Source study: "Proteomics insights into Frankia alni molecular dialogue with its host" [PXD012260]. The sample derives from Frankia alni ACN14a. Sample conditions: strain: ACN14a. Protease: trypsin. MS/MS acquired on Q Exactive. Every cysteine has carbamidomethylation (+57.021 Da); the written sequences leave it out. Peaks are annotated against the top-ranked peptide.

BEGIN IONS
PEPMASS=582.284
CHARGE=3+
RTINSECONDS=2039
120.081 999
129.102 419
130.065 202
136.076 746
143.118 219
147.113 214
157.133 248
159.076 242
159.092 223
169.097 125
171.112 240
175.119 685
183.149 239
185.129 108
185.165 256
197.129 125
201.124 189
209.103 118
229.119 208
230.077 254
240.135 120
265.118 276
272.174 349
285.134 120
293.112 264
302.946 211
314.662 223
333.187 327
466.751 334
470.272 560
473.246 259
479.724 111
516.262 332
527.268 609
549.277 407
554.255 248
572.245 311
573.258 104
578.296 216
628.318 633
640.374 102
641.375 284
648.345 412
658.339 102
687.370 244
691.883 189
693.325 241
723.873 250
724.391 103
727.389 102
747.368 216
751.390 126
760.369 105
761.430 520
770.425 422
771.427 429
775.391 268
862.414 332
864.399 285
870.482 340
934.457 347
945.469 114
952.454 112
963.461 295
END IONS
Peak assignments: 120.081 [imm F], 175.119 [y1], 628.318 [y6], 527.268 [y5], 862.414 [y8], 333.187 [y3], 572.245 [b5], 963.461 [y9], 775.391 [y7], 159.076 [a2], 314.662 [y6(2+)], 578.296 [y11-18(2+)], 952.454 [b9-18]
Peptide candidates:
1) GEFHTPLTSFTGHTGR - 99%
Modified residues: none
Formula: C77H113N23O24
Intensity explained: 29%
Protein's organism: Frankia alni
Neutral mass: 1743.830 Da
Stretches of unproven order: G1-T5, P6-L7, G12-H13, T14-G15